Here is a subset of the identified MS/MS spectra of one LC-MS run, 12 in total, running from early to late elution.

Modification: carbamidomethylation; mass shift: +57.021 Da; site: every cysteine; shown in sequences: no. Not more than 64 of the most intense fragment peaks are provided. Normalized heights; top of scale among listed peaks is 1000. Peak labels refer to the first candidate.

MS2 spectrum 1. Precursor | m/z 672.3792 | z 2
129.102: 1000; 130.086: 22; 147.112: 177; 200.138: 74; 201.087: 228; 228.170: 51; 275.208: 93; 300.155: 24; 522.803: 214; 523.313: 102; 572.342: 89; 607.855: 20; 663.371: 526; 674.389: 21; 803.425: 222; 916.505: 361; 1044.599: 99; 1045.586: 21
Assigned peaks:
* 129.10 = y1-H2O
* 130.09 = y1-NH3
* 147.11 = y1
* 200.14 = internal AK
* 201.09 = b2
* 228.17 = internal VK
* 275.21 = y2
* 300.16 = b3
* 522.80 = y9++
* 572.34 = y10++
* 607.86 = y11++
* 663.37 = p-H2O++
* 674.39 = y6
* 803.43 = y7
* 916.51 = y8
* 1044.60 = y9
Ranked matches: {"EAVKLEEQAAKK": 0.99}
Elemental formula: C58H102N16O20 | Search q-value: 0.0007

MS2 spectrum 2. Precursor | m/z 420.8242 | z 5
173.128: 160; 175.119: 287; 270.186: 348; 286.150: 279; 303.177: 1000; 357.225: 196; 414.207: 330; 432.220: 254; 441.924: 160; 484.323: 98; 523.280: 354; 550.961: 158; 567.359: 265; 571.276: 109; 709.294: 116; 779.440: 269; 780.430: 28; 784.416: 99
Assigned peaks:
* 173.13 = a2
* 175.12 = y1
* 286.15 = y2-NH3
* 303.18 = y2
* 357.23 = b3
* 414.21 = y3-H2O
* 432.22 = y3
* 523.28 = b14+++
* 567.36 = b5
* 779.44 = b7
* 784.42 = b14++
Ranked matches: {"SLRPLPDKHHGLTDTEQR": 0.90}
Elemental formula: C89H146N30O29 | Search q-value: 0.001

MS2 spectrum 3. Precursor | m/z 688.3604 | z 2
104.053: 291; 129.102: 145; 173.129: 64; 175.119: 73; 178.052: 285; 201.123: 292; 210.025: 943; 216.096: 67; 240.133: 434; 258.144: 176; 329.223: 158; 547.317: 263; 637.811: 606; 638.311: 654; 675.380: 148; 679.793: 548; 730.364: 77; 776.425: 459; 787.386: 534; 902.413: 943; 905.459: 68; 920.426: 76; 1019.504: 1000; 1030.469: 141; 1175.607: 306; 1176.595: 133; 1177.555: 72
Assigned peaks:
* 173.13 = a2
* 175.12 = y1
* 201.12 = b2
* 240.13 = b3-H2O
* 258.14 = b3
* 547.32 = y5
* 675.38 = y6
* 776.43 = y7
* 905.46 = y8
* 1019.50 = y9
* 1175.61 = y11
Ranked matches: {"VTGVNETQGTLTR": 0.99}
Elemental formula: C56H98N18O22 | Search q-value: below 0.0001

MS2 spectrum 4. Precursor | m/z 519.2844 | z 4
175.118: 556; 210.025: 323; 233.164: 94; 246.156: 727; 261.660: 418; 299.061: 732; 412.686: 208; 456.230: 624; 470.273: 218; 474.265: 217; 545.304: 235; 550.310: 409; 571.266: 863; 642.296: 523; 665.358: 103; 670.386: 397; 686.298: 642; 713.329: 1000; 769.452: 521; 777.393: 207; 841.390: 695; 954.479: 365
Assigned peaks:
* 175.12 = y1
* 412.69 = y8-NH3++
* 456.23 = y4
* 550.31 = b5
* 571.27 = y5
* 642.30 = y6
* 713.33 = y7
* 841.39 = y8
* 954.48 = y9
Ranked matches: {"KHNAVITGSVIIQAADGSHR": 0.90}
Elemental formula: C88H148N30O28 | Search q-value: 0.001

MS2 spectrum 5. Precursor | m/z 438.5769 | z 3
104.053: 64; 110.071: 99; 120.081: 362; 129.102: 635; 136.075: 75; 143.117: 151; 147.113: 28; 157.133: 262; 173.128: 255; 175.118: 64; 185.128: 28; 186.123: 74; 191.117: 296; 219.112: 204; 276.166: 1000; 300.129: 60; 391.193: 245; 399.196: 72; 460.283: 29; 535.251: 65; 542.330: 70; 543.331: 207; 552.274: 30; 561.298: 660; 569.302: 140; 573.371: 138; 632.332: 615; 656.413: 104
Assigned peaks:
* 157.13 = internal AI-CO
* 175.12 = y1
* 185.13 = internal AI
* 276.17 = y2
* 300.13 = b3
* 391.19 = y3
* 399.20 = b4
* 552.27 = b6-NH3
* 561.30 = y5
* 569.30 = b6
* 632.33 = y6
Ranked matches: {"ANNVVAIAGIDTR": 0.99}
Elemental formula: C55H96N18O19 | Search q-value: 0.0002

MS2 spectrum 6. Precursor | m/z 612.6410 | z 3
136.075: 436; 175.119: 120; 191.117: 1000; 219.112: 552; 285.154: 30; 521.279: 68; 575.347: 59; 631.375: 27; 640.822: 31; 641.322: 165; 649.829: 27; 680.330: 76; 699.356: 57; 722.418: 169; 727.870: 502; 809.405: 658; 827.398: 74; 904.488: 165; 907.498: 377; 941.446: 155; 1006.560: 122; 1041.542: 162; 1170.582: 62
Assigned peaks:
* 136.08 = imm Y
* 175.12 = y1
* 191.12 = a2
* 219.11 = b2
* 285.15 = internal GVQ
* 521.28 = y8++
* 631.38 = y5
* 640.82 = y10-H2O++
* 641.32 = y10-NH3++
* 649.83 = y10++
* 699.36 = y11++
* 727.87 = y12++
* 809.41 = y13++
* 904.49 = y7
* 1041.54 = y8
* 1170.58 = y9
Ranked matches: {"AFYGVQEHCLETLLR": 0.99}
Elemental formula: C82H126N22O24S | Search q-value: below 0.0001

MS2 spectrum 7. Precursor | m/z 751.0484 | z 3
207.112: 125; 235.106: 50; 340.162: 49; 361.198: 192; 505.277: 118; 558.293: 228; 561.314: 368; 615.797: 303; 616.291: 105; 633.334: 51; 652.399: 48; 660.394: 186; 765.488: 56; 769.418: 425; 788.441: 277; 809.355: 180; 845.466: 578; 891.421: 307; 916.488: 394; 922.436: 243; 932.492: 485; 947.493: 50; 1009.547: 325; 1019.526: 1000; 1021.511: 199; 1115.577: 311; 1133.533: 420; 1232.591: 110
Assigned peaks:
* 561.31 = y5
* 660.39 = y6
* 769.42 = b7
* 788.44 = y8
* 845.47 = y9
* 891.42 = y18++
* 916.49 = b8
* 932.49 = y10
* 1019.53 = y11
* 1133.53 = b10
* 1232.59 = b11
Ranked matches: {"LAREEGIFCGVSSGGAVAAMLR": 0.90}
Elemental formula: C95H159N29O30S2 | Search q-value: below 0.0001
Further peaks fit a co-eluting peptide: TPGLAVILVGTDPASQVYVSHK [z=3] - y5 633.33, b7 652.40, b8 765.49, y8 947.49, y10 1115.58

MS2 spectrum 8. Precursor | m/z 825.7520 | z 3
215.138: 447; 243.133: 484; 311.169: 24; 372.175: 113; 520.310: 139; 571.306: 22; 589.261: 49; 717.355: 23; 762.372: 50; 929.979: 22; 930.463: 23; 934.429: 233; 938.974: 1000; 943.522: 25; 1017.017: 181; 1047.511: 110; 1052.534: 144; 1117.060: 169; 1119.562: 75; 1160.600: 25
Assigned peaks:
* 215.14 = a2
* 243.13 = b2
* 372.18 = b3
* 589.26 = internal PTQFD
* 717.36 = internal PTQFDK
* 762.37 = y6
* 929.98 = y16-H2O++
* 930.46 = y16-NH3++
* 934.43 = y8
* 938.97 = y16++
* 1017.02 = y18++
* 1047.51 = y9
* 1052.53 = y19++
* 1117.06 = y20++
* 1160.60 = y10
Ranked matches: {"LEEAGVPTQFDKLLGDNECLVK": 0.90}
Elemental formula: C108H175N27O37S | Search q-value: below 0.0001

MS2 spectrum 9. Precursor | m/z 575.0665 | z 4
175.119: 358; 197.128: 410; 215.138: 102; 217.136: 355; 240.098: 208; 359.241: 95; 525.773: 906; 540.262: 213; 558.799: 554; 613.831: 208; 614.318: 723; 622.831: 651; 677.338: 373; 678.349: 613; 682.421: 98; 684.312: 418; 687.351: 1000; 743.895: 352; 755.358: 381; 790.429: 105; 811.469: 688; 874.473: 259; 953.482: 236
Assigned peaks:
* 175.12 = y1
* 359.24 = y3
* 558.80 = y10++
* 613.83 = y11-H2O++
* 614.32 = y11-NH3++
* 622.83 = y11++
* 678.35 = y12-H2O++
* 682.42 = b7
* 687.35 = y12++
* 743.90 = y13++
* 811.47 = b8
* 874.47 = y8
Ranked matches: {"VKAQALAEIEQELNSAKDALR": 0.90}
Elemental formula: C98H169N29O34 | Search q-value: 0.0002

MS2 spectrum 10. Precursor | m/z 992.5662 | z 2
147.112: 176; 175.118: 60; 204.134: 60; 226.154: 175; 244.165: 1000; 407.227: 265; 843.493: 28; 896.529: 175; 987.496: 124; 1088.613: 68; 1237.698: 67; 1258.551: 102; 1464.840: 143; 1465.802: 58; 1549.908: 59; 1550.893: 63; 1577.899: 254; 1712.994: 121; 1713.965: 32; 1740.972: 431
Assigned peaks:
* 147.11 = y1
* 226.15 = y2-H2O
* 244.17 = y2
* 407.23 = y3
* 896.53 = b8
* 1088.61 = y10
* 1237.70 = b11
* 1464.84 = b14
* 1549.91 = a15
* 1577.90 = b15
* 1740.97 = b16
Ranked matches: {"ALDVVRLEPLMIGGIYPK": 0.90}
Elemental formula: C92H154N22O24S | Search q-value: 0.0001

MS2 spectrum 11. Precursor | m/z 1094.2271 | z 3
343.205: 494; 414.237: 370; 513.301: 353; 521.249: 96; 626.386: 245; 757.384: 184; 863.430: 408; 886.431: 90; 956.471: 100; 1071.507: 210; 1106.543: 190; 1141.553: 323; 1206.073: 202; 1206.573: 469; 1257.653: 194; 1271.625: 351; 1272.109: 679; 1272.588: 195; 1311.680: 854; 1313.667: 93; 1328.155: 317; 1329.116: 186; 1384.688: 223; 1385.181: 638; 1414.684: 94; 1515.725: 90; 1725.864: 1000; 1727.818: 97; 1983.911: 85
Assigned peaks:
* 343.21 = y3-H2O
* 414.24 = b4
* 513.30 = b5
* 521.25 = y4
* 626.39 = b6
* 757.38 = y6
* 863.43 = y15++
* 956.47 = y8
* 1141.55 = y20++
* 1206.07 = y21++
* 1206.57 = y21++ isotope
* 1328.16 = y23++
* 1384.69 = y24++
* 1385.18 = y24++ isotope
* 1414.68 = y12
* 1515.73 = y13
* 1725.86 = y15
* 1983.91 = y17
Ranked matches: {"LTQAVLLMEANIEEPLTTDEIAQHVCVSR": 0.90}
Elemental formula: C140H234N38O48S2 | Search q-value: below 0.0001

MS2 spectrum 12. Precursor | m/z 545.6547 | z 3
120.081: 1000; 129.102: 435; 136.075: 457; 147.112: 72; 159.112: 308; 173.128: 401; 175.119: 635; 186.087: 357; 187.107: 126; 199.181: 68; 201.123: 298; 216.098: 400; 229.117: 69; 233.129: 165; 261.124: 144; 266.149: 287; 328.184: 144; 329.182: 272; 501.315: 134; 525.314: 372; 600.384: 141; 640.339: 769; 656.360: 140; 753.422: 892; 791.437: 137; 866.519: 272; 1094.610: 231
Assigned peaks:
* 129.10 = y1-H2O
* 147.11 = y1
* 173.13 = a2
* 201.12 = b2
* 216.10 = internal SQ
* 229.12 = internal DI
* 328.18 = internal LVD
* 329.18 = b3
* 525.31 = y5
* 640.34 = y6
* 656.36 = b6
* 753.42 = y7
* 866.52 = y8
* 1094.61 = y10
Ranked matches: {"LSQLVDIILDGAHLK": 0.99}
Elemental formula: C74H127N19O22 | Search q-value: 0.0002

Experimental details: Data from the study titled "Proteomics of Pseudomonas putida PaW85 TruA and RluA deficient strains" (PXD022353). In terms of species, the sample is from Pseudomonas putida KT2440. Proteolysis was carried out with trypsin. Acquired on LTQ Orbitrap XL.